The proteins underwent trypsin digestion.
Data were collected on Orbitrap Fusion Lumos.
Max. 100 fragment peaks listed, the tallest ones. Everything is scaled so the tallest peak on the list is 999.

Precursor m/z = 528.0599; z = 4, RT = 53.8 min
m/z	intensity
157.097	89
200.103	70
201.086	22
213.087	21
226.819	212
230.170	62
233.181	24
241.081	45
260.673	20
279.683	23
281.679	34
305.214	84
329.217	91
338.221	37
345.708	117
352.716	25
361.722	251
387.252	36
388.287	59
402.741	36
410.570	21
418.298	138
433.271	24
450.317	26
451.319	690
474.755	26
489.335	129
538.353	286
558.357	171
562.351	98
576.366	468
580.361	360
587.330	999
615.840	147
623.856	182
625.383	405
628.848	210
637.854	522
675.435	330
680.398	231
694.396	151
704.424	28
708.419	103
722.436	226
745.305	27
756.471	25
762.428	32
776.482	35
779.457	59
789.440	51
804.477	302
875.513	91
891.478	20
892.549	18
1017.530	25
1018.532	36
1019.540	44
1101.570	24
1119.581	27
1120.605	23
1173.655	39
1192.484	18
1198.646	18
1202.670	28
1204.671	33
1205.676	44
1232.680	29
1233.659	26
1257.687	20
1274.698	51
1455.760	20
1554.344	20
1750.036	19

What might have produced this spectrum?
[TMTpro]-QAIRVEGDTLPSSK[TMTpro], probability 99%

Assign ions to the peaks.
| m/z | ion |
|---|---|
| 451.32 | y1 +K[TMTpro] |
| 538.35 | y2 +S |
| 625.38 | y3 +S |
| 722.44 | y4 +P |
| 361.72 | y4++ |
| 433.27 | b1 +[TMTpro]-Q |
| 387.25 | b4++ +AIR |
| 1173.66 | b8 |
| 587.33 | b8++ |
| 1274.70 | b9 +T |
| 637.85 | b9++ |
| 694.40 | b10++ +L |
| 260.67 | y2-H2O++ |
| 704.42 | y4-H2O |
| 352.72 | y4-H2O++ |
| 756.47 | b4-NH3 |
| 628.85 | b9-H2O++ |
| 305.21 | intact tag |

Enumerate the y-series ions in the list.
y1, y2, y3 and y4.